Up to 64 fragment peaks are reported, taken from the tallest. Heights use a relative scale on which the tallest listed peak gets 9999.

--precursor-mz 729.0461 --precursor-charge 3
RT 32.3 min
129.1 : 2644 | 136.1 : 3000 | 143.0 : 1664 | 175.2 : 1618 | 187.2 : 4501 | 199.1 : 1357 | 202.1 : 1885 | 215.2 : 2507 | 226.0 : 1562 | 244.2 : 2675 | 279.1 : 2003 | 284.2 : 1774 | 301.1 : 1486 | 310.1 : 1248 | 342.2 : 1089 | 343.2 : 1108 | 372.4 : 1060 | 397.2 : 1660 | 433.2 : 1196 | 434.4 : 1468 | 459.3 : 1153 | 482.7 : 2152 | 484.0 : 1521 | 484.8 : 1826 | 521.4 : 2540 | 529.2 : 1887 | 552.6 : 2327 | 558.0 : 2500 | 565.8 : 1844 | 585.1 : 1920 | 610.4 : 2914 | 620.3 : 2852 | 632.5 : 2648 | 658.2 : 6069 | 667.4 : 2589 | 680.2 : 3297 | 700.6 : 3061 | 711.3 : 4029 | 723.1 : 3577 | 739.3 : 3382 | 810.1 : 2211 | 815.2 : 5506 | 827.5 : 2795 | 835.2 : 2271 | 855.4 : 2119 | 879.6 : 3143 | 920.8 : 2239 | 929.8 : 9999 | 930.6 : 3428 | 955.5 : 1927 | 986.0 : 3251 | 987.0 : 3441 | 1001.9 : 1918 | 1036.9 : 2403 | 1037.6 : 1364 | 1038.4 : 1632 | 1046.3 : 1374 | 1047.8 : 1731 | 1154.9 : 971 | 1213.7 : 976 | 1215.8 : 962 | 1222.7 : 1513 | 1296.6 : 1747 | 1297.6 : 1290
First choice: LTITQDGNKFTVKESSNFR
Posterior probability: 99%
Runners-up: none
Calculated mass: 2184.1175 Da; Bonds covered: 8 of 18; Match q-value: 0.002; Protein's organism: Mus musculus
Marked peaks:
129.1 : 2644 (?) | 136.1 : 3000 (?) | 143.0 : 1664 (?) | 175.2 : 1618 (y1+) | 187.2 : 4501 (a2+) | 199.1 : 1357 (?) | 202.1 : 1885 (?) | 215.2 : 2507 (b2+) | 226.0 : 1562 (?) | 244.2 : 2675 (?) | 279.1 : 2003 (?) | 284.2 : 1774 (?) | 301.1 : 1486 (?) | 310.1 : 1248 (?) | 342.2 : 1089 (?) | 343.2 : 1108 (?) | 372.4 : 1060 (?) | 397.2 : 1660 (?) | 433.2 : 1196 (?) | 434.4 : 1468 (y7++) | 459.3 : 1153 (?) | 482.7 : 2152 (?) | 484.0 : 1521 (y8++) | 484.8 : 1826 (?) | 521.4 : 2540 (?) | 529.2 : 1887 (?) | 552.6 : 2327 (?) | 558.0 : 2500 (?) | 565.8 : 1844 (?) | 585.1 : 1920 (?) | 610.4 : 2914 (y5+ or b11++) | 620.3 : 2852 (y16+++) | 632.5 : 2648 (?) | 658.2 : 6069 (?) | 667.4 : 2589 (?) | 680.2 : 3297 (?) | 700.6 : 3061 (?) | 711.3 : 4029 (?) | 723.1 : 3577 (precursor-H2O+++) | 739.3 : 3382 (y6+) | 810.1 : 2211 (?) | 815.2 : 5506 (y14++) | 827.5 : 2795 (?) | 835.2 : 2271 (?) | 855.4 : 2119 (?) | 879.6 : 3143 (?) | 920.8 : 2239 (?) | 929.8 : 9999 (y16++) | 930.6 : 3428 (?) | 955.5 : 1927 (?) | 986.0 : 3251 (y17++) | 987.0 : 3441 (?) | 1001.9 : 1918 (?) | 1036.9 : 2403 (y18++) | 1037.6 : 1364 (?) | 1038.4 : 1632 (?) | 1046.3 : 1374 (?) | 1047.8 : 1731 (?) | 1154.9 : 971 (?) | 1213.7 : 976 (?) | 1215.8 : 962 (?) | 1222.7 : 1513 (?) | 1296.6 : 1747 (?) | 1297.6 : 1290 (?)

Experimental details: Source organism: Mus musculus. The study asks whether glycolipid- and galectin-driven (GL-Lect) endocytosis operates in mouse intestinal enterocytes. Galectins in jejunum enterocyte lysates were enriched with lactose beads and identified by MS. His-tagged galectin-3 bound to jejunum (versus PBS alone) was pulled down with Ni-NTA to identify its binding partners. Sample details: strain: C57BL/6; material: jejunum enterocytes. Proteolysis: trypsin. Ions fragmented via HCD. Fragments were measured at unit resolution, so match them within 0.5 m/z.